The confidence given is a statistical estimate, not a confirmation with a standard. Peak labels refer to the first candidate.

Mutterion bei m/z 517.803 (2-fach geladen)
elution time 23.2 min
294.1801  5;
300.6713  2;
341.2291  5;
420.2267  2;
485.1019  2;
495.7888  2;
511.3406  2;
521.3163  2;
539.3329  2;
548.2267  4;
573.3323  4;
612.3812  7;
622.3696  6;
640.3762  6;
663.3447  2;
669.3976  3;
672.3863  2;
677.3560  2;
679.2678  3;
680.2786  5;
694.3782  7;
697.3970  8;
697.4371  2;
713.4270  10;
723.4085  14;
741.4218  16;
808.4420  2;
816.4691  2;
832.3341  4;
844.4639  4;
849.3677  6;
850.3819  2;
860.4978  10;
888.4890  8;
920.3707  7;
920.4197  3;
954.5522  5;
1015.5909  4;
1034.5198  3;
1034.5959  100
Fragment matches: y2 = 294.18 | y6 = 694.38 | b3 = 341.23 | b5 = 539.33 | b6 = 640.38 | b7 = 741.42 | b8 = 888.49 | y6-17 = 677.36 | b5-18 = 521.32 | b6-18 = 622.37 | b7-18 = 723.41 | a6 = 612.38 | a7 = 713.43 | a8 = 860.50 | parent = 1034.60
Matches:
* ARLPTTTFK, very high, 99%
PTMs: none
Chemical formula: C47H79N13O13
Monoisotopic mass: 1033.5920 Da
Matched intensity: 70%
Bond coverage: 5 of 8
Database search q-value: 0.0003
From protein: PadR-family transcriptional regulator (CCNA_03287, A0A0H3CCX3)
Protein's organism: Caulobacter vibrioides
Order not shown by the fragments: A1-L3, P4-T5

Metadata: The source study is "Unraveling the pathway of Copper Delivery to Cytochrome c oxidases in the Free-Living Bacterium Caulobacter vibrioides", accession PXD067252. Source organism: Caulobacter vibrioides NA1000. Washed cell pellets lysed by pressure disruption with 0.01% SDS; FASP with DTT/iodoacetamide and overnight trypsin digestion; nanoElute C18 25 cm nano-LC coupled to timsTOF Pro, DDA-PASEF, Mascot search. The sample: strain: NA1000; material: whole cells. Enzymatic digestion was performed using trypsin. Note that the instrument was timsTOF Pro.